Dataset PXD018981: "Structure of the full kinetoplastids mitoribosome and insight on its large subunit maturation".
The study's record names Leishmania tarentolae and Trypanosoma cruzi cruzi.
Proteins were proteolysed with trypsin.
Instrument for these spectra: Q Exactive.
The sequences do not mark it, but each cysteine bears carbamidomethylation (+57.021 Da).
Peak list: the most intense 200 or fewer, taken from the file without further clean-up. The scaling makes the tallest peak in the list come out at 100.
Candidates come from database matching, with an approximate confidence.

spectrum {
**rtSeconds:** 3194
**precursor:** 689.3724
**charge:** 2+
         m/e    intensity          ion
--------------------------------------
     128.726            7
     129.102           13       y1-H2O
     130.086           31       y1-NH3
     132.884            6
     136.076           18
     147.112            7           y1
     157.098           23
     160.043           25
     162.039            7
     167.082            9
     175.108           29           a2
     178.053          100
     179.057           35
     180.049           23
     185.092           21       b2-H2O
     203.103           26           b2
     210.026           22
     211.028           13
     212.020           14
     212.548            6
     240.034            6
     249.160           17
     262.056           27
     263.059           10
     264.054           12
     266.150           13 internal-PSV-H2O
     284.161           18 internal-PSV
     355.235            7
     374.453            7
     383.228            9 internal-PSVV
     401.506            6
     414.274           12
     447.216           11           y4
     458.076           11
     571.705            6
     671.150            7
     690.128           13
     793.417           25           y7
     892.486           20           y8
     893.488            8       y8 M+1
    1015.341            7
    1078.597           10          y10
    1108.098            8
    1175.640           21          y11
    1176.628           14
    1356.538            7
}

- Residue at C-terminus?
  The residue is lysine (K).

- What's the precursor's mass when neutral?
  Using (m/z − 1.00728) × 2, the mass is 1376.730 Da.

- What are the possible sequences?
  TTPSVVAFKGNEK 99%

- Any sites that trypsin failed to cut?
  The chain stayed uncut after K9, which makes 1.